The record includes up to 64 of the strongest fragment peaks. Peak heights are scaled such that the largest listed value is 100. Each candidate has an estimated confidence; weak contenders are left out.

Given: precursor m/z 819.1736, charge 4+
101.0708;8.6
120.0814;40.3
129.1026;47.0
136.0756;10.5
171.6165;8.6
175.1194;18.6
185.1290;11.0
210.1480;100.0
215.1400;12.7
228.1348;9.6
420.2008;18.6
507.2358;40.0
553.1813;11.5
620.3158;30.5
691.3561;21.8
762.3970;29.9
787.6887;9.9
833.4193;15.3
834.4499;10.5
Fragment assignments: y1 at 175.12 | y3 at 420.20 | y4 at 507.24 | y5 at 620.32 | y6 at 691.36 | y7 at 762.40 | y8 at 833.42 | immonium Q at 101.07
Call: LKEELNIPVMHDDQHGTAVVTLAAAISAC[+71.0371]R
Conf.: uncertain, 60%
Next best: anything else (uncertain, 40%)

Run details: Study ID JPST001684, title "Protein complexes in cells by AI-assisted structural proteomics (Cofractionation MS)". Sampled organism(s): Bacillus subtilis subsp. subtilis str. 168. Sample details: strain: 168. Protease for the digest: trypsin. These spectra were measured on Q Exactive.